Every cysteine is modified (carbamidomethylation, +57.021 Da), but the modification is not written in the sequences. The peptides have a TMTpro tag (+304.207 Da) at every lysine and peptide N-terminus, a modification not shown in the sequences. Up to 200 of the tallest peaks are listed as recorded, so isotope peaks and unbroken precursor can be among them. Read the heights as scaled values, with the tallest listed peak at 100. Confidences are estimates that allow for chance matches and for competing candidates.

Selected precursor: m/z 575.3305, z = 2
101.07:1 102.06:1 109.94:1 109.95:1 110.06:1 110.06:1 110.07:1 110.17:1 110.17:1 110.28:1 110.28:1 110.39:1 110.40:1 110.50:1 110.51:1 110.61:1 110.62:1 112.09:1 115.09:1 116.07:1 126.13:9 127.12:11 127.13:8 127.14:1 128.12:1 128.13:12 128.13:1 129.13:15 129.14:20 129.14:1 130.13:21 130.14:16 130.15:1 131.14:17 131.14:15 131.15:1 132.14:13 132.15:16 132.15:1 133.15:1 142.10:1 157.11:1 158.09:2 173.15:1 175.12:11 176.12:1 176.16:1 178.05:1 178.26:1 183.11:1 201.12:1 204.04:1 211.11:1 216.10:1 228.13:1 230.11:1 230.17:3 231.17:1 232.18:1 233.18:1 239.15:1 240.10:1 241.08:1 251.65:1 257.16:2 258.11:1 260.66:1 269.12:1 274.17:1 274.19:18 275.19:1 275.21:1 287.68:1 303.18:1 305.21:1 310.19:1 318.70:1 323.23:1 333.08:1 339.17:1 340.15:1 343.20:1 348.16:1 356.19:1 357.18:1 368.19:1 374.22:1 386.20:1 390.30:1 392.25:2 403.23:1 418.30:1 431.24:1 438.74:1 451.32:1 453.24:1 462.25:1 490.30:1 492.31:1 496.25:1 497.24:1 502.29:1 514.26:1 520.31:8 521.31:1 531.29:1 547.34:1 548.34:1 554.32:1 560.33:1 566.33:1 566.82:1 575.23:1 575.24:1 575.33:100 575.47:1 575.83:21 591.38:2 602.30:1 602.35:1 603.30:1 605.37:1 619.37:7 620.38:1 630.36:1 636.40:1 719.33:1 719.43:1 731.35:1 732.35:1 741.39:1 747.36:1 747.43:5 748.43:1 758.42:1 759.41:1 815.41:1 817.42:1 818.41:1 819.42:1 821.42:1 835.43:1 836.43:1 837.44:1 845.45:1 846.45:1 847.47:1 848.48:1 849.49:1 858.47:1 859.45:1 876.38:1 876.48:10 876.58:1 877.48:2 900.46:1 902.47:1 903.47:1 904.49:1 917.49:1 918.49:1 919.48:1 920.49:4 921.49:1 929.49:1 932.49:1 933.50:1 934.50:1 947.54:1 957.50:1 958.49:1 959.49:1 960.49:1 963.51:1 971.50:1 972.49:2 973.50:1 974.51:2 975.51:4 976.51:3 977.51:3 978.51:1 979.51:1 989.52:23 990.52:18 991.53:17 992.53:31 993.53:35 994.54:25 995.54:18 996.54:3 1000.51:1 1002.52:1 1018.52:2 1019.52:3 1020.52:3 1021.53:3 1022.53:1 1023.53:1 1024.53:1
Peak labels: 101.07 -> Imm-Q, 102.06 -> Imm-E, 112.09 -> Imm-R-NH3, 126.13 -> reporter, 127.12 -> reporter, 127.13 -> reporter, 127.14 -> reporter, 128.12 -> reporter, 128.13 -> reporter, 128.13 -> reporter, 129.13 -> reporter, 129.14 -> reporter, 129.14 -> reporter, 130.13 -> reporter, 130.14 -> reporter, 130.15 -> reporter, 131.14 -> reporter, 131.14 -> reporter, 131.15 -> reporter, 132.14 -> reporter, 132.15 -> reporter, 132.15 -> reporter, 133.15 -> reporter, 157.11 -> y(1)-H2O, 158.09 -> y(1)-NH3, 175.12 -> y(1), 176.12 -> y(1) isotope, 257.16 -> y(2)-NH3, 274.19 -> y(2), 275.19 -> y(2) isotope, 305.21 -> cleaved tag, 339.17 -> int. VQE-H2O, 356.19 -> int. QVQ, 357.18 -> int. VQE, 386.20 -> y(3)-NH3, 392.25 -> b(1), 403.23 -> y(3), 492.31 -> a(2), 502.29 -> b(2)-H2O, 514.26 -> y(4)-NH3, 520.31 -> b(2), 521.31 -> b(2) isotope, 531.29 -> y(4), 566.33 -> prec-H2O++, 566.82 -> prec-NH3++, 575.33 -> prec++, 575.83 -> prec++ isotope, 591.38 -> a(3), 602.35 -> b(3)-NH3, 619.37 -> b(3), 620.38 -> b(3) isotope, 630.36 -> y(5), 719.43 -> a(4), 741.39 -> y(6)-NH3, 747.43 -> b(4), 748.43 -> b(4) isotope, 758.42 -> y(6), 848.48 -> a(5), 849.49 -> a(5) isotope, 858.47 -> b(5)-H2O, 859.45 -> b(5)-NH3, 876.48 -> b(5), 877.48 -> b(5) isotope
Interpretation: SQVQEVR [firm, 99%]
Monoisotopic mass: 1148.6474 Da
Precursor mass error: -0.9 ppm
Backbone bonds with an ion: 6 of 6
Protein: Diablo IAP-binding mitochondrial protein (Diablo, Q9JIQ3)
Residues: 190-196
Observed mass: 1148.646 Da
Residues whose order the peaks leave open: none
Probably co-isolated: IEGNQGAR/2 at m/z 574.82, with 303.18 -> y(3), 431.24 -> y(4), 547.34 -> b(2), 602.30 -> y(6), 731.35 -> y(7)

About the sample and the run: The analysed material came from Mus musculus. Recorded for this sample: material: heart. Digest: trypsin. The spectra come from Orbitrap Fusion Lumos, and fragmentation was by HCD.